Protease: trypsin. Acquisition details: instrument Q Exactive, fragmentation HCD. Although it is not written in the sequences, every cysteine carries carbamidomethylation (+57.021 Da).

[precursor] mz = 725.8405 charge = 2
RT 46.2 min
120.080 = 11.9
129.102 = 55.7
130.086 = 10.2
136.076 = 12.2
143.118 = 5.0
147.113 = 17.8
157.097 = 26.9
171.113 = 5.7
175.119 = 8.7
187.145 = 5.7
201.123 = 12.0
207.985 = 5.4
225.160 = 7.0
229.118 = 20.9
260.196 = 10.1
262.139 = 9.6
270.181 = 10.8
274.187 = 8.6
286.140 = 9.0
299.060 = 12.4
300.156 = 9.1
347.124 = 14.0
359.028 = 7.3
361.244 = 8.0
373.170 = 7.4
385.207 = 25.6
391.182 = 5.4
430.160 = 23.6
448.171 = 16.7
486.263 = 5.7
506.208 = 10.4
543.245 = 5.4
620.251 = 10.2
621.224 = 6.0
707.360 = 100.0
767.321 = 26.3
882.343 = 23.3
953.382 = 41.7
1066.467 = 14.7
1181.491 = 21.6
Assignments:
* 147.113 = y1
* 262.139 = y2
* 391.182 = y3
* 506.208 = y4
* 620.251 = y5
* 767.321 = y6
* 882.343 = y7
* 953.382 = y8
* 1066.467 = y9
* 1181.491 = y10
* 157.097 = b2
* 270.181 = b3
* 385.207 = b4
* 130.086 = y1-NH3
* 373.170 = y3-H2O
* 129.102 = a2
* 201.123 = ID-CO internal
* 229.118 = ID internal
* 300.156 = DIA internal
* 120.080 = F immonium
Peptide call: GVIDIADFNDEDK (confidence 0.99)
PTMs: none; Calculated mass: 1449.6624 Da; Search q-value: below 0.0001; Observed mass: 1449.666 Da; Stretches of unproven order: G1-V2